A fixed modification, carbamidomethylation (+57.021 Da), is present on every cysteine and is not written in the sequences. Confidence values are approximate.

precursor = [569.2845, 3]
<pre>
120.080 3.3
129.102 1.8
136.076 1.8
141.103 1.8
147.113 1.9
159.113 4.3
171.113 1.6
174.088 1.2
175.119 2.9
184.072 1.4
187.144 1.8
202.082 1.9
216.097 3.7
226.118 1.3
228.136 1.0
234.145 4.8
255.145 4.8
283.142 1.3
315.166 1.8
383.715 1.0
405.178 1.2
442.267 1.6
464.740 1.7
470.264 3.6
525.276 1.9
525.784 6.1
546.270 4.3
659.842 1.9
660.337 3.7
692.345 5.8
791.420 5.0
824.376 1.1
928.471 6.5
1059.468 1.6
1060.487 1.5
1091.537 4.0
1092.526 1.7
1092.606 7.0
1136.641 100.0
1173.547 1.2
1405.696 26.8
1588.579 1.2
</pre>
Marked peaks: 147.113 -> y1, 234.145 -> y2, 692.345 -> y6, 791.420 -> y7, 928.471 -> y8, 464.740 -> y8(2+), 1091.537 -> y9, 546.270 -> y9(2+), 659.842 -> y12(2+), 1405.696 -> y13, 202.082 -> b3, 129.102 -> y1-H2O, 184.072 -> b3-H2O, 283.142 -> b4-H2O, 174.088 -> a3, 216.097 -> SGA internal, 228.136 -> GAV internal, 315.166 -> VSGA internal, 136.076 -> imm Y
Assignment: GGSVSGAVYHVSEEISK
Match confidence: high, 99%
Molecular formula: C73H116N20O27
Theoretical neutral mass: 1704.8319 Da
Precursor error: -0.1 ppm
Intensity explained: 34%
Bond coverage: 9 of 16
Taxon: Trichoplusia ni
Precursor neutral mass: 1704.832 Da
Order not fixed by the main ion series: G1-S3, G6-V8, S12-I15

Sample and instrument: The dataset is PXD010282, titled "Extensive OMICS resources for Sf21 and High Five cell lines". Species listed for the study: Spodoptera frugiperda and Trichoplusia ni. Digested with trypsin. Fragments with a clear isotope pattern were recalculated as singly charged ions.